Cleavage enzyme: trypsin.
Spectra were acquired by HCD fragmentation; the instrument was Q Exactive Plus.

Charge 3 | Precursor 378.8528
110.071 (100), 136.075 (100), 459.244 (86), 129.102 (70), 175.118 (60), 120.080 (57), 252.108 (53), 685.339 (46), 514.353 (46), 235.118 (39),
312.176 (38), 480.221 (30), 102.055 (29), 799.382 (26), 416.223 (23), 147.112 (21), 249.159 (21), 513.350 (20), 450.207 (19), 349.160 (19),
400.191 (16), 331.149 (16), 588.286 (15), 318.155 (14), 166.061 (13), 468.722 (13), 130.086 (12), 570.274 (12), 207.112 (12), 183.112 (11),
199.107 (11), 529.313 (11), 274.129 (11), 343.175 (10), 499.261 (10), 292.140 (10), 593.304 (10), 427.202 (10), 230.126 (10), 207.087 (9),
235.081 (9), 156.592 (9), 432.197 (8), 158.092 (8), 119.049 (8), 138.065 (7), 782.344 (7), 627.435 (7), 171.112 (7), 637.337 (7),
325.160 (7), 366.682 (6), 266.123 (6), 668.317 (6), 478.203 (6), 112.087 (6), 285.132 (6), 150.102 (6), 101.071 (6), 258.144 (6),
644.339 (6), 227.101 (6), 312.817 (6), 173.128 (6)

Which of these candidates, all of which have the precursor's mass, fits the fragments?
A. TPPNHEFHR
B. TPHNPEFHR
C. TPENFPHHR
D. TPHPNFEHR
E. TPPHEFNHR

B. Tally of matched b and y ions: 8 for A, 13 for B, 5 for C, 8 for D and 5 for E.

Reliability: 99%
Labelled peaks:
- y1, 175.118
- y2, 312.176
- y2(2+), 156.592
- y3, 459.244
- y3(2+), 230.126
- y4, 588.286
- y5, 685.339
- y5(2+), 343.175
- y6, 799.382
- y6(2+), 400.191
- y7(2+), 468.722
- y7(3+), 312.817
- b2, 199.107
- b4, 450.207
- y1-NH3, 158.092
- y4-H2O, 570.274
- y5-NH3, 668.317
- b3-H2O, 318.155
- b4-H2O, 432.197
- a2, 171.112
- int. PE, 227.101
- int. PH, 235.118
- int. HN, 252.108
- int. FH, 285.132
- int. PHN, 349.160
- int. HNPE, 478.203
- immonium E, 102.055
- immonium H, 110.071
- immonium R-NH3, 112.087
- immonium F, 120.080